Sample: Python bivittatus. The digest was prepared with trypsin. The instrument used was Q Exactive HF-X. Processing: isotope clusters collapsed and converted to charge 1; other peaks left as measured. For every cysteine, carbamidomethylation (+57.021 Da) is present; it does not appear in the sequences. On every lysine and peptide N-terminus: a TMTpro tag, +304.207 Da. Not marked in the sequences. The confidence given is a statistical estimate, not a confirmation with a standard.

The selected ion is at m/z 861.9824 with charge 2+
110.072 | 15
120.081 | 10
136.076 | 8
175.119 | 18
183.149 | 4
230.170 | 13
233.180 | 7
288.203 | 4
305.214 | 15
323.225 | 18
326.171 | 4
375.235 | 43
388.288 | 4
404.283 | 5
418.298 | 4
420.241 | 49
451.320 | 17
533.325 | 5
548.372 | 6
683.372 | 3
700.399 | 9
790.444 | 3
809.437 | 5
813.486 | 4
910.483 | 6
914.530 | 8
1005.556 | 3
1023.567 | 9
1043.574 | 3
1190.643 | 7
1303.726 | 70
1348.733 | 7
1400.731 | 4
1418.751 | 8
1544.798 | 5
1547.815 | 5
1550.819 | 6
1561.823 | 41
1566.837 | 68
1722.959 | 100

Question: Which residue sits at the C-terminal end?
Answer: R (arginine).

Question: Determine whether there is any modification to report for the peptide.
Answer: Yes, it has deamidation on N1.

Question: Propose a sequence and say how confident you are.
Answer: N[Deamidated]LFETLPLDSIR (confidence 0.99)

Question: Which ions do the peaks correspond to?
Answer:
precursor 1722.959
y11 1303.726
b1 420.241
y3 375.235
y1 175.119
tag ion 305.214
immonium F 120.081
b6 1023.567
y6 700.399
y8 914.530
y10 1190.643
b9 1348.733
b5 910.483
b4 809.437
b2 533.325
int PLD 326.171
y2 288.203
y7 813.486
b6-H2O 1005.556
y6-NH3 683.372
y9 1043.574

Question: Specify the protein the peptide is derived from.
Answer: Xin actin-binding repeat-containing protein 1-like (LOC103065898, A0A9F5MTW9), residues 486 to 497.

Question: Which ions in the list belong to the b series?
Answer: b1, b2, b4, b5, b6 and b9.